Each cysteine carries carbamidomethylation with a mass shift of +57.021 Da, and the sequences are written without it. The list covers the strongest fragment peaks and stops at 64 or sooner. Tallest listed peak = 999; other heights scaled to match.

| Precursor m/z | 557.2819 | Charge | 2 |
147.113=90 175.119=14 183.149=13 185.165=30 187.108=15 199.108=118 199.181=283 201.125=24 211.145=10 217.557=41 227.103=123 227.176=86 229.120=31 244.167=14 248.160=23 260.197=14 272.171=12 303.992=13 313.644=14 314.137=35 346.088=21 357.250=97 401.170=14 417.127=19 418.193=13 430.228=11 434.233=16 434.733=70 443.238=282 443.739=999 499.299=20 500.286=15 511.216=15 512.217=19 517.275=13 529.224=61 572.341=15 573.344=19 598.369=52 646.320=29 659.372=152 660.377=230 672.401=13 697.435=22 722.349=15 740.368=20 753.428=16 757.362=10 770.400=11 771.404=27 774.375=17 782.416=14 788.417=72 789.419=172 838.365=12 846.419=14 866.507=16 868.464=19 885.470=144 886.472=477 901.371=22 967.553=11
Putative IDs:
- DDDAVVQVPR (good)
Formula: C46H76N14O18
Calculated monoisotopic mass: 1112.5462 Da
Precursor mass error: +2.7 ppm
Intensity explained: 4%
Bond coverage: 6 of 9
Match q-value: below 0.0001
Organism: Bos taurus
Observed mass: 1112.549 Da
Fragment ions:
y1 +R: 175.119
y2 +P: 272.171
y4 +QV: 499.299
y5 +V: 598.369
y6 +V: 697.435
b3 +DDD: 346.088
b4 +A: 417.127
Likely interfering peptide: LLPESSQPLK (2+), giving y1 147.113, b2 227.176, y2 260.197, y3 357.250, y5 572.341, y6 659.372, y7 788.417, y8 885.470

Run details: This one is from Bos taurus. Digest: trypsin. Fragmentation was carried out by HCD, with Q Exactive as the instrument.